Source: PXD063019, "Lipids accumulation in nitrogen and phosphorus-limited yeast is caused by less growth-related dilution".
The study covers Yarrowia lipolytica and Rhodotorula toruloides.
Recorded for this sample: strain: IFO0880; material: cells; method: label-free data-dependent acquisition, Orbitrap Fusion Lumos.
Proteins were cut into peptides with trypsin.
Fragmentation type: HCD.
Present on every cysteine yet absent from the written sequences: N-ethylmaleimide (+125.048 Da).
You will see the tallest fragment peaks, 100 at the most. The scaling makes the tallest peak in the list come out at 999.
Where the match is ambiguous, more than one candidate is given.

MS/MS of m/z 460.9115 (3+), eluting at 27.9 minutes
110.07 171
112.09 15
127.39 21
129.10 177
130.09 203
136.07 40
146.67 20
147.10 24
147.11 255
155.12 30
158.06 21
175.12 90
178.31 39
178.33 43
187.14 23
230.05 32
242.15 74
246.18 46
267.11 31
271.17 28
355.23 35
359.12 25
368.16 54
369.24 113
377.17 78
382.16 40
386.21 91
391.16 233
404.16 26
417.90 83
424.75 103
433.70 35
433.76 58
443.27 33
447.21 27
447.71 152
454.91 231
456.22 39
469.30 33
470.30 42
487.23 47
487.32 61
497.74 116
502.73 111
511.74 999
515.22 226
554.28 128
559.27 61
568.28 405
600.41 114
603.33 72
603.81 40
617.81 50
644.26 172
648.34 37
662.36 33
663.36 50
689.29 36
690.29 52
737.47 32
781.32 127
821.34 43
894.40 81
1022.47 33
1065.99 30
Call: ERNDEHIQLVK, 0.99
Mods: none
Chemical formula: C58H97N19O20
Theoretical neutral mass: 1379.7157 Da
Intensity explained: 75%
Cleavages seen: 8 of 10
Explained peaks:
Imm-H 110.07
Imm-R-NH3 112.09
y1-H2O 129.10
y1-NH3 130.09
y1 147.11
int. IQ 242.15
y2 246.18
int. EH 267.11
int. IQL 355.23
y6++ 369.24
b6-H2O++ 382.16
b6++ 391.16
y10+++ 417.90
y7-H2O++ 424.75
y7++ 433.76
b7++ 447.71
parent-H2O+++ 454.91
y4-NH3 470.30
a4 487.23
y4 487.32
b8-H2O++ 502.73
b8++ 511.74
b4 515.22
b9-H2O++ 559.27
b9++ 568.28
y5 600.41
b10++ 617.81
b5 644.26
y6 737.47
b6 781.32
b7 894.40
b8 1022.47